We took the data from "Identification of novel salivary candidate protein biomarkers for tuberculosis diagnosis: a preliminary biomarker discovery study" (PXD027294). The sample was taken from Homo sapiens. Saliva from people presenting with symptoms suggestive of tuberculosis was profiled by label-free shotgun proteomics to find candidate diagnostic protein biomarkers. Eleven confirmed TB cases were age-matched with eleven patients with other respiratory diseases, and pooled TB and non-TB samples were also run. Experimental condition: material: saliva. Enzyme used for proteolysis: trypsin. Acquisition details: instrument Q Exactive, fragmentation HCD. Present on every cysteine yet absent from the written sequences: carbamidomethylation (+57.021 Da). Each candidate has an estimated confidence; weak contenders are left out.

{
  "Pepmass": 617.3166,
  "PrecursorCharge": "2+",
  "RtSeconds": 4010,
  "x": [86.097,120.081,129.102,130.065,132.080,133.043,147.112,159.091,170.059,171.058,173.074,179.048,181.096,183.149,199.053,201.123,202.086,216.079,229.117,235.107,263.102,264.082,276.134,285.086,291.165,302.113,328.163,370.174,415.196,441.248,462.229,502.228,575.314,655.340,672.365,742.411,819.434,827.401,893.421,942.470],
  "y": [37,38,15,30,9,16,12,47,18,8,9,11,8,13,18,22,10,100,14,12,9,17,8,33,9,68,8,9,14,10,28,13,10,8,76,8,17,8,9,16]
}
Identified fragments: 147.11 is y1; 291.17 is y3; 462.23 is y5; 575.31 is y6; 672.37 is y7; 819.43 is y8; 302.11 is b2; 415.20 is b3; 129.10 is y1-H2O; 655.34 is y7-NH3; 201.12 is DL-CO internal; 229.12 is DL internal; 86.10 is imm. L/I; 120.08 is imm. F; 159.09 is imm. W
Interpretation: WDLFPIGNSGK (0.99)
PTMs: none
Molecular formula: C58H84N14O16
Precursor error: -0.3 ppm
Share of listed intensity explained: 50%
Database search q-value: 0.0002
Protein's organism: Homo sapiens
Measured neutral mass: 1232.619 Da
Termini: one end was not made by the enzyme